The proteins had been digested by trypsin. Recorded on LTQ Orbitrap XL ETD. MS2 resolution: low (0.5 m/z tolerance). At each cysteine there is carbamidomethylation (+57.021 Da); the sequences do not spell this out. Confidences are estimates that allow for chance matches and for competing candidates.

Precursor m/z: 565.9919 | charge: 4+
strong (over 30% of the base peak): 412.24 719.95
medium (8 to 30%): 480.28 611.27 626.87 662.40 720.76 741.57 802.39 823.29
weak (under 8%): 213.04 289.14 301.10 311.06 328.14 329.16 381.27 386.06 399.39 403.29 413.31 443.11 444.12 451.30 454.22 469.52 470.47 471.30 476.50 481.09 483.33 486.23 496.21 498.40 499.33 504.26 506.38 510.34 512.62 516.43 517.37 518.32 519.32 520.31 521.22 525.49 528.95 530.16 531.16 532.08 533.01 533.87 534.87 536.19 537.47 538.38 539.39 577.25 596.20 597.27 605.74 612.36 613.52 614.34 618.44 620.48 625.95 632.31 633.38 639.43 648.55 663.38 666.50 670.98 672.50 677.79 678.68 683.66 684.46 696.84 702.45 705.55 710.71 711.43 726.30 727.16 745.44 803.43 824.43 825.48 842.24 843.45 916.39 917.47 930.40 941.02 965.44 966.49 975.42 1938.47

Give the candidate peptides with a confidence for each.
1) VEMDGHHLDAFADPDDDYAK 0.99

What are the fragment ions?
381.27 [y3], 496.21 [y4], 611.27 [y5], 726.30 [y6], 823.29 [y7], 412.24 [y7^2], 614.34 [y11^2], 626.87 [b11^2], 662.40 [b12^2], 719.95 [b13^2], 480.28 [b13^3], 941.02 [b17^2], 612.36 [y5 isotope], 727.16 [y6 isotope], 824.43 [y7 isotope]

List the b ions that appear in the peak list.
b11, b12, b13 and b17.

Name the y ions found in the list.
y3, y4, y5, y6, y7 and y11.

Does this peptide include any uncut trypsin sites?
The peptide contains none.